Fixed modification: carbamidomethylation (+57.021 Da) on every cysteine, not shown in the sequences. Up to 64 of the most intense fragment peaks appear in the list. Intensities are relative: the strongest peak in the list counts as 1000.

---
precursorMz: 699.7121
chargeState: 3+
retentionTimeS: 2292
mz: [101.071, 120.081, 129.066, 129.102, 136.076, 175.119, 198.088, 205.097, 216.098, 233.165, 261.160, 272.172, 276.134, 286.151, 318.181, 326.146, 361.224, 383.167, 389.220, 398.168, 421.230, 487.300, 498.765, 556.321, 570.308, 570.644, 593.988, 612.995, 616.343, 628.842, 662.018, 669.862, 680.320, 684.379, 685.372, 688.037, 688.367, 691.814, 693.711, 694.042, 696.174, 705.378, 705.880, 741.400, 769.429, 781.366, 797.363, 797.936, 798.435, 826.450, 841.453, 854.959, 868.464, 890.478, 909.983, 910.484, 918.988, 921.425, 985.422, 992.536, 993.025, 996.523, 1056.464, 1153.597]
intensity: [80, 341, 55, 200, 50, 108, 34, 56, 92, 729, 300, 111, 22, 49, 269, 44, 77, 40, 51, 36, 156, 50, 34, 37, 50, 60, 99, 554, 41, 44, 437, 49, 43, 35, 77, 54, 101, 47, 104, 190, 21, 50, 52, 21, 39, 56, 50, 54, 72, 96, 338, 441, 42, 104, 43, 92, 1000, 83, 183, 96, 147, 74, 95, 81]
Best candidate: LFGAGGGKAGKGGPTPQEAIQR [0.99]
Theoretical neutral mass: 2096.1127 Da; Precursor error: +0.9 ppm; Matched intensity: 76%; Protein: Charged multivesicular body protein 4b (CHMP4B, Q9H444)
Fragment assignments: 918.99 is y20++, 233.17 is a2, 613.00 is y20+++, 854.96 is y18++, 662.02 is y21+++, 120.08 is imm. F, 841.45 is y7, 261.16 is b2, 318.18 is b3, 694.04 is precursor-NH3+++, 421.23 is y7++, 175.12 is y1, 890.48 is y19++, 693.71 is precursor-H2O+++, 593.99 is y19+++, 826.45 is y17++, 910.48 is y20-NH3++, 1153.60 is y11, 101.07 is imm. Q, 361.22 is a4, 798.44 is y16++ isotope, 205.10 is FG internal, 129.07 is GA internal, 797.94 is y16++, 705.88 is y14++ isotope, 389.22 is b4, 705.38 is y14++, 487.30 is y4, 669.86 is y13++, 286.15 is y2-NH3, 628.84 is b15++, 909.98 is y20-H2O++, 616.34 is y5, 769.43 is y15++, 276.13 is FGA internal, 741.40 is b17++

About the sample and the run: Species of origin: Homo sapiens. Experimental condition: strain: K562; material: cytoplasmic fraction; extract: total protein; method: nanoLC-MS/MS Q Exactive Plus, data-dependent; fraction: unfractionated. The enzyme used for digestion was trypsin. Ion dissociation was performed by HCD.